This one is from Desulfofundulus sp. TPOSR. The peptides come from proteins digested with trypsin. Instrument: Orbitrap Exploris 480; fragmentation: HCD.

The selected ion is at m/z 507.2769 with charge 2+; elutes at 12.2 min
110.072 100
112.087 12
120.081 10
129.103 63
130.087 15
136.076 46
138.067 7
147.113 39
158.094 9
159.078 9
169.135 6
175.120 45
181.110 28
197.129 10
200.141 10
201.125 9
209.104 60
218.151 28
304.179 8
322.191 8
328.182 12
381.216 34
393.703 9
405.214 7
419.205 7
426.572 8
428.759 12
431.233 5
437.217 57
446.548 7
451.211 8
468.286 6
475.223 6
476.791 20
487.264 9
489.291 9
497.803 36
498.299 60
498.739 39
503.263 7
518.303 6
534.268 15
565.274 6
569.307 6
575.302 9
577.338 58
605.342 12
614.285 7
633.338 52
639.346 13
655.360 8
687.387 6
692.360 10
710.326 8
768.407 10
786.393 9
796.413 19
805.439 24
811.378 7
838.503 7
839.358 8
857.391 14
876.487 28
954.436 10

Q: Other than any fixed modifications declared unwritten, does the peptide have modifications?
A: No, there is none to report.

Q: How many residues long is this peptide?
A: Residue count: 9.

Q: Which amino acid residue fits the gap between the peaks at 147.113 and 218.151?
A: Taking the difference yields 71.038, in agreement with alanine (A), residue mass 71.037.

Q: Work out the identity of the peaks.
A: 110.072 (immonium H); 129.103 (y_1-18); 130.087 (y_1-17); 136.076 (immonium Y); 147.113 (y_1); 169.135 (internal PV-28); 181.110 (a_2); 197.129 (internal PV); 200.141 (y_2-18); 201.125 (y_2-17); 209.104 (b_2); 218.151 (y_2); 304.179 (b_3-18); 322.191 (b_3); 381.216 (y_3); 419.205 (b_4-18); 431.233 (internal PVYA); 437.217 (b_4); 475.223 (internal DPVY); 534.268 (b_5); 577.338 (y_5); 605.342 (a_6); 633.338 (b_6); 692.360 (y_6); 876.487 (y_8)

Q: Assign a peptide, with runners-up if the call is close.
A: HALDPVYAK [0.99]